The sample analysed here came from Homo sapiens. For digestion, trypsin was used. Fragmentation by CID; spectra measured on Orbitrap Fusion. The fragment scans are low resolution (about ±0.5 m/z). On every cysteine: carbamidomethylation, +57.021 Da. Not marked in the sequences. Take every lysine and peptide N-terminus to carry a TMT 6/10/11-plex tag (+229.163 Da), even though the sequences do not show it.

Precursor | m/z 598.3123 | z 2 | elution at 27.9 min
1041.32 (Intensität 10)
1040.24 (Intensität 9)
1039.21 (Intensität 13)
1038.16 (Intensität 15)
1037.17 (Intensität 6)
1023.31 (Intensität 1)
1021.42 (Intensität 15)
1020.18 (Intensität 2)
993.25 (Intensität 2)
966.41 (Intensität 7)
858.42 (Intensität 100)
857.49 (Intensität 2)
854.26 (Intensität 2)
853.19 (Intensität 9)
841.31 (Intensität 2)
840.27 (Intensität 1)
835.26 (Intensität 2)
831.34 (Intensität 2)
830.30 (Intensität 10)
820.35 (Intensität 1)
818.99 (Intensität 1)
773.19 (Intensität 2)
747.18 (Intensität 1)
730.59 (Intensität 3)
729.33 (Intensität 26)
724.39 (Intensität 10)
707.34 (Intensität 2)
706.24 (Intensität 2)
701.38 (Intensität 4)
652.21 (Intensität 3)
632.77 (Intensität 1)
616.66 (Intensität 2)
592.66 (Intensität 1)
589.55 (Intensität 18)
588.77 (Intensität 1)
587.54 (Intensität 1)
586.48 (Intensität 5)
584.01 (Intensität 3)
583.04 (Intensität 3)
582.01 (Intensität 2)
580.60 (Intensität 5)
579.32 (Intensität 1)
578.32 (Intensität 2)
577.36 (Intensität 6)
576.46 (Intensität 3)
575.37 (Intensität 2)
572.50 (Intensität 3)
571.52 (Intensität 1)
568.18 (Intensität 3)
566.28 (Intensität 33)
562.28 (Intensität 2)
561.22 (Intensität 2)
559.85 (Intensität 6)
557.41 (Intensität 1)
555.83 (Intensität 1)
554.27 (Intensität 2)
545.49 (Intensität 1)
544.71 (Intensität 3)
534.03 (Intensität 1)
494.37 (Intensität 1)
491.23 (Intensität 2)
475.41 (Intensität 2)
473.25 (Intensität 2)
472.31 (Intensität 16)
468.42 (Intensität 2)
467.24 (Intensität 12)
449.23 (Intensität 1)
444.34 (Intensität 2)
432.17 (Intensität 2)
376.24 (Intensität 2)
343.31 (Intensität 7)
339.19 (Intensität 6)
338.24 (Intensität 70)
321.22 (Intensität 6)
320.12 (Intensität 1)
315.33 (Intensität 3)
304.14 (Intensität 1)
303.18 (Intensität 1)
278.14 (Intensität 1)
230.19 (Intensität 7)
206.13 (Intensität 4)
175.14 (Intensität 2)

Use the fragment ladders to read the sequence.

The precursor m/z of 598.3123 at charge 2+ translates to a neutral mass of 1194.610 Da.

y ladder as read from the C-terminus, with water plus a proton (19.018) as the base:
y1 175.14: +156.12 = R
y2 338.24: +163.10 = Y
y3 467.24: +129.00 = E
y5 724.39: +257.15 = a gap (could be A + W, or C(+57.02) + P, or E + Q, or R + T, in either order)
y6 853.19: +128.80 = E
End of the y ladder to MH+: 342.43 = L/I with the terminal +229.16

Take a proton (1.007) as the start and read the b series from the N-terminus:
b1 343.31: +342.30 = L/I with the terminal +229.16
b2 472.31: +129.00 = E
b4 729.33: +257.02 = a gap (could be A + W, or C(+57.02) + P, or E + Q, or R + T, in either order)
b5 858.42: +129.09 = E
b6 1021.42: +163.00 = Y
From the final b ion to the full peptide (MH+, water subtracted): 156.19 = R

So far the sequence reads LE<257.02>EYR, with masses in place of the unread parts. Leu and Ile weigh the same, so both are written L.

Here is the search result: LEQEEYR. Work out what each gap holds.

257.02 = QE (calculated 257.101)
The whole peptide comes to 1194.608 Da, against 1194.610 measured.

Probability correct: 98%
Explained peaks: [(175.14, "y1"), (315.33, "a1"), (321.22, "y2-NH3"), (338.24, "y2"), (343.31, "b1"), (444.34, "a2"), (467.24, "y3"), (468.42, "y3 isotope"), (472.31, "b2"), (473.25, "b2 isotope"), (572.50, "a3"), (589.55, "parent-H2O++"), (701.38, "a4"), (706.24, "y5-H2O"), (724.39, "y5"), (729.33, "b4"), (853.19, "y6"), (854.26, "y6 isotope"), (858.42, "b5"), (1021.42, "b6")]